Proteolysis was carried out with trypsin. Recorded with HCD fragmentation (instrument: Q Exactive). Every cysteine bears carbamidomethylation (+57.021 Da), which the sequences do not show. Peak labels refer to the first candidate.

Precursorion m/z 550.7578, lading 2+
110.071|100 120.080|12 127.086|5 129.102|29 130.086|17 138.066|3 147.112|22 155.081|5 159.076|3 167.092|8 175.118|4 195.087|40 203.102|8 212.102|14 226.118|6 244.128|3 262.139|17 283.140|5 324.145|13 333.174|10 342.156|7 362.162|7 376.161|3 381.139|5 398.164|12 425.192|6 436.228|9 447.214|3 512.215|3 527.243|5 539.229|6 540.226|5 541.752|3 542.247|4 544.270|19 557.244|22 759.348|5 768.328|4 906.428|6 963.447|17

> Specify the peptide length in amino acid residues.
The peptide is 10 residues long.

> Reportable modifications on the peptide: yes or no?
No reportable modification.

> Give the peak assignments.
y1	147.112
y2	262.139
y3	333.174
y4	447.214
y5	544.270
y8	906.428
y9	963.447
b2	195.087
b3	342.156
b5	557.244
y1-H2O	129.102
y1-NH3	130.086
y2-H2O	244.128
y5-NH3	527.243
b3-H2O	324.145
b4-H2O	425.192
b5-H2O	539.229
b5-NH3	540.226
b7-NH3++	376.161
a2	167.092
precursor-H2O++	541.752
precursor-NH3++	542.247
internal NP	212.102
internal PNA	283.140
internal PNAD	398.164
H immonium	110.071
F immonium	120.080

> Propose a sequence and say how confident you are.
HGFTNPNADK, 99%

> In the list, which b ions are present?
b2, b3 and b5.

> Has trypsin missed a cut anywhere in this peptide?
None were missed.

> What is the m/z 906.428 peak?
m/z: 906.428 | Ion: y8 | Description: the last 8 residues (FTNPNADK), charge 1+